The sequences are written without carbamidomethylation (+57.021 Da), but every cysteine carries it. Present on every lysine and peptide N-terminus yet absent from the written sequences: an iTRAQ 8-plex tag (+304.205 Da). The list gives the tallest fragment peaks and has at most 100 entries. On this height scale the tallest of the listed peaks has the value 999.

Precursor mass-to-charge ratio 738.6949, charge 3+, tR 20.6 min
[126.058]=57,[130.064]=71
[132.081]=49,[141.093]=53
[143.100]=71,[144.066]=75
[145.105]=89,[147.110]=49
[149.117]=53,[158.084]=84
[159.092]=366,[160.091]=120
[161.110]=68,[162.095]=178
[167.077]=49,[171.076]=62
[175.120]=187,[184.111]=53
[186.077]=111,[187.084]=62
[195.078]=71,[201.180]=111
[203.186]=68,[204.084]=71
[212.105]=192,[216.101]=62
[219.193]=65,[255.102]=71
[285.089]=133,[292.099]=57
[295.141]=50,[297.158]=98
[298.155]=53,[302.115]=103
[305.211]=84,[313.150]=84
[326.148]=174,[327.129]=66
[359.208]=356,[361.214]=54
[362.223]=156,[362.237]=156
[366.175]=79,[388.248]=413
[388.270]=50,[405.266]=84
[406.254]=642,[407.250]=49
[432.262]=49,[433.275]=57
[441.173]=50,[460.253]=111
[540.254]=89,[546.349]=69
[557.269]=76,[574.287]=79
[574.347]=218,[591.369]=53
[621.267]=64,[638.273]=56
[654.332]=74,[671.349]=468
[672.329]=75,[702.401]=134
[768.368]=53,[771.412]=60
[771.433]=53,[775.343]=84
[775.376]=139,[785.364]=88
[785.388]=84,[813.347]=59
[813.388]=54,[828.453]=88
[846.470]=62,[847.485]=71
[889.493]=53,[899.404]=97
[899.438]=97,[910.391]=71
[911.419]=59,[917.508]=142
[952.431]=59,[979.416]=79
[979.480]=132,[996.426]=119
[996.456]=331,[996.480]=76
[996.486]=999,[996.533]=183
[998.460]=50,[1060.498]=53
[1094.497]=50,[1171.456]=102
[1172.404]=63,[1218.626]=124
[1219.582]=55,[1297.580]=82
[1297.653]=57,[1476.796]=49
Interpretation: TPAQSGAWDPNNPNTPSR [0.99]
Molecular formula: C87[13C]7H144N29[15N]O32 | Calculated monoisotopic mass: 2213.0768 Da | Explained intensity: 50% | From protein: Transcription elongation factor SPT5 (SUPT5H, A0ABI7X3F3) | Position in protein: 814-831 | Precursor neutral mass: 2213.063 Da | Order not fixed by the main ion series: P2-A3, S5-G6, W8-D9, P16-S17
Peak labels: imm. W at 159.092, y1+ at 175.120, internal PN-CO at 184.111, internal PN at 212.105, internal QS at 216.101, internal PNT-H2O at 295.141, internal PAQ at 297.158, internal WD at 302.115, tag ion at 305.211, internal PNT at 313.150, internal PNN at 326.148, internal DPN at 327.129, y3+ at 359.208, b1+ at 406.254, internal DPNN at 441.173, y4+ at 460.253, a3+ at 546.349, y5-NH3+ at 557.269, y5+ at 574.287, b3+ at 574.347, y6-NH3+ at 654.332, y6+ at 671.349, b4+ at 702.401, y7-NH3+ at 768.368, b5-H2O+ at 771.433, y7+ at 785.388, b6-H2O+ at 828.453, b6+ at 846.470, y8+ at 899.438, b7+ at 917.508, y9+ at 996.486, y10-NH3+ at 1094.497, b9+ at 1218.626, y11+ at 1297.580, b10-H2O+ at 1297.653

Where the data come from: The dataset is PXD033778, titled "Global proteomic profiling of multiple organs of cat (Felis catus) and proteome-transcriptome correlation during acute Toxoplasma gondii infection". The sample was prepared from Felis catus. The sample: time: 7 days post-infection. Proteolysis: trypsin. MS/MS acquired on TripleTOF 5600.